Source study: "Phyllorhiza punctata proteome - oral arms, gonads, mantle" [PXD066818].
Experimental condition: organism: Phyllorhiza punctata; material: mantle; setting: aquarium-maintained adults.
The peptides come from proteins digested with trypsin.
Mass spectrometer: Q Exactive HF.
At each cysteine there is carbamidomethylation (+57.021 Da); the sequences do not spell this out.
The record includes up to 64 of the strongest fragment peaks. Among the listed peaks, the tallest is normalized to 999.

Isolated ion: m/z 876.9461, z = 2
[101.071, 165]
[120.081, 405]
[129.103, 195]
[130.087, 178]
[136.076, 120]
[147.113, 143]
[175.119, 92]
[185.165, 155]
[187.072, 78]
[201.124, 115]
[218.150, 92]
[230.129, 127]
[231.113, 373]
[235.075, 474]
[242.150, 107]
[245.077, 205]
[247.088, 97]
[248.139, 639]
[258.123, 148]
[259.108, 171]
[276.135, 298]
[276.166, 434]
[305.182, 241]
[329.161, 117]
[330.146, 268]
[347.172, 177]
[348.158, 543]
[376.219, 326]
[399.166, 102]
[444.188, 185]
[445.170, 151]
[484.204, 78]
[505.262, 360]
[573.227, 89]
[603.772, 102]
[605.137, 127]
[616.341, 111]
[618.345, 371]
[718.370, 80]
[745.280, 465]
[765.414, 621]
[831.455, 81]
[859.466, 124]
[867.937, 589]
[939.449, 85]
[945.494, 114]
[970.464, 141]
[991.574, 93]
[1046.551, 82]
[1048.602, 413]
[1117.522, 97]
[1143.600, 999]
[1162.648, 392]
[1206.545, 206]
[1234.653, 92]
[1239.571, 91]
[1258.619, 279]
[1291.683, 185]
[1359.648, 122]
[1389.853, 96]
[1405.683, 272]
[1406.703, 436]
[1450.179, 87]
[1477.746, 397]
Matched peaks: 248.139 a2 | 765.414 y7 | 867.937 parent-H2O++ | 745.280 b7-NH3 | 1406.703 y13 | 1048.602 y10 | 120.081 imm F | 1477.746 y14 | 1162.648 y11 | 618.345 y6 | 505.262 y5 | 376.219 y4 | 276.135 b2 | 330.146 b3-NH3 | 305.182 y3 | 245.077 internal DE | 129.103 y1-H2O | 1291.683 y12 | 444.188 b4-H2O | 130.087 y1-NH3 | 347.172 b3 | 259.108 b2-NH3 | 101.071 a1 | 445.170 b4-NH3 | 258.123 b2-H2O | 147.113 y1 | 970.464 b9-H2O | 1359.648 b12-H2O | 329.161 b3-H2O | 201.124 y2-NH3 | 1117.522 b10-H2O | 991.574 y9 | 218.150 y2 | 573.227 b5-H2O | 187.072 internal AD
What it could be: {"QFADENGLLFLEASAK": 0.99}
Mods: none; Molecular formula: C79H121N19O26; Matched intensity: 61%; Backbone bonds with an ion: 13 of 15; Neutral mass: 1751.878 Da